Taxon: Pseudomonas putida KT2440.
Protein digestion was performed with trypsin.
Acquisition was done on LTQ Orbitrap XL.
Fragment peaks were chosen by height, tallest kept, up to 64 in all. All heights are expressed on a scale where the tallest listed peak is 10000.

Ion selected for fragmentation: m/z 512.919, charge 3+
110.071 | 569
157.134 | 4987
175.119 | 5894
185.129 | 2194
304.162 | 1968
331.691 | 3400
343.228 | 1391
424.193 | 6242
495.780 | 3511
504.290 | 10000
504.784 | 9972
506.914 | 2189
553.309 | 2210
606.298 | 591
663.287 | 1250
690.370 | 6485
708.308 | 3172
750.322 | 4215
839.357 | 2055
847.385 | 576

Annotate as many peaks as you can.
mz,ion
110.071,imm(H)
157.134,internal IA-CO
175.119,y1
185.129,internal IA
304.162,y2
424.193,y7++
506.914,precursor-H2O+++
553.309,b5
606.298,y10++
663.287,y5
690.370,b6
750.322,y6
847.385,y7

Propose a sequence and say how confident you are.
{"(pyro)-QTIARHPSETEER": "secure"}

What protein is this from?
YaeQ family protein (PP_1476, Q88MU2), residues 27 to 39.

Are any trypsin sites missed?
Yes: after R5 (1 in all).

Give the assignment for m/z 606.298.
For m/z 606.298, the assignment is y10++: the last 10 residues (ARHPSETEER), charge 2+.

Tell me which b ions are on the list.
b5 and b6.